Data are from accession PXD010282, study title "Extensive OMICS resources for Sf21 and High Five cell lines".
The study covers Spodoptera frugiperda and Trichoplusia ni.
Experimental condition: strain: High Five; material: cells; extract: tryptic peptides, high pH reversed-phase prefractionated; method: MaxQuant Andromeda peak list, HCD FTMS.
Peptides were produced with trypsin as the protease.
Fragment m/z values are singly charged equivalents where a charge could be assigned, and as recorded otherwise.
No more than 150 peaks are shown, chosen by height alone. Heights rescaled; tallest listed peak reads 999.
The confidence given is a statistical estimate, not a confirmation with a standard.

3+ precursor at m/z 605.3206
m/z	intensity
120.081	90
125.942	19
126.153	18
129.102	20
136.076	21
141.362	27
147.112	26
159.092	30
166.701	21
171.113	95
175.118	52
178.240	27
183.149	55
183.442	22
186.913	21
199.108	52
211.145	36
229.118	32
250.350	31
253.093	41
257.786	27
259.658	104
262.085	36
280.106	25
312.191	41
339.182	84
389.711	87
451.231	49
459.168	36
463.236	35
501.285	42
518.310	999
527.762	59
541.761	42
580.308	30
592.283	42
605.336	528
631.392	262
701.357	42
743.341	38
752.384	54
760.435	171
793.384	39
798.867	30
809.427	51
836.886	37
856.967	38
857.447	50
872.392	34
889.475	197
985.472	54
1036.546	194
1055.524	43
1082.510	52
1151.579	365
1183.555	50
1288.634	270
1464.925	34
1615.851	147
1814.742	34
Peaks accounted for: 175.12 = y1 +R, 518.31 = y4 +PFV, 259.66 = y4++, 631.39 = y5 +L, 760.44 = y6 +E, 889.48 = y7 +E, 1036.55 = y8 +F, 1151.58 = y9 +D, 1288.63 = y10 +H, 701.36 = y11++ +L, 1615.85 = y13 +IT, 199.11 = b2 +TP, 312.19 = b3 +I, 389.71 = b7++, 463.24 = b8++ +F, 527.76 = b9++ +E, 1183.56 = b10 +E, 592.28 = b10++, 501.29 = y4-NH3, 171.11 = a2, 183.15 = int. PI-CO, 211.15 = int. PI, 253.09 = int. HD, 120.08 = immonium F
Candidates, best first:
1. TPITLHDFEELPFVR (confident)
PTMs: none
Chemical formula: C85H128N20O24
Calculated monoisotopic mass: 1812.9410 Da
Share of listed intensity explained: 67%
Bond coverage: 11 of 14
Stretches of unproven order: T1-P2, P12-V14